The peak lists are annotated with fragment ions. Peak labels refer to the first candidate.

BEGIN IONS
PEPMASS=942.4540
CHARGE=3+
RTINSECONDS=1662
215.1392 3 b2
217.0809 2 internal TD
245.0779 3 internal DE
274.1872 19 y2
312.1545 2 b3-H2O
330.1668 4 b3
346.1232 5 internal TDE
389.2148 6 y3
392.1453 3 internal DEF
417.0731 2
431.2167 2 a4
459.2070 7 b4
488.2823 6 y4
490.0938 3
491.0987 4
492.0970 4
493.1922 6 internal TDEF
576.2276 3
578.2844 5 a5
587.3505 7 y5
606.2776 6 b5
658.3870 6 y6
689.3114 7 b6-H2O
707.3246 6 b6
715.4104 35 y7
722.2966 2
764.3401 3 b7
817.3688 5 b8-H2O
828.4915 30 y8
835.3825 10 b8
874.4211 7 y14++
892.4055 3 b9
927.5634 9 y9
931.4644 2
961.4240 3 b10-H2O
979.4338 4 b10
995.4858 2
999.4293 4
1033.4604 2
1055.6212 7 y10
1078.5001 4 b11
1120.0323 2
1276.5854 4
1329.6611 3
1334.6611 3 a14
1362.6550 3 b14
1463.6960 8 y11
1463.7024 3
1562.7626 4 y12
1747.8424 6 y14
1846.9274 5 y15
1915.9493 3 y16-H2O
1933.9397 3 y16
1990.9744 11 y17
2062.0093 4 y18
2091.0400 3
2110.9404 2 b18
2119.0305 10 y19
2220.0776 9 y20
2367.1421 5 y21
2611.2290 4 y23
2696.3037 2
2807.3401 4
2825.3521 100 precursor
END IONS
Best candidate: ITDEFTGAGSVGQVC[Glutathione]QVIGAVVDVR
Estimated confidence: 90%
Modifications: glutathionylation on C15 | Elemental formula: C118H193N33O43S2 | Calculated mass: 2824.3371 Da | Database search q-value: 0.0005 | Residues whose order the peaks leave open: I1-T2, G12-Q13, V24-R25

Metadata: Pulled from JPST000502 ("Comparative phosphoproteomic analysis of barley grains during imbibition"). Sample conditions: organism: Hordeum vulgare; strain: Golden Promise; material: embryo; extract: phosphopeptide enrichment (HAMMOC, titania). The digesting enzyme was trypsin. Spectrometer: TripleTOF 5600.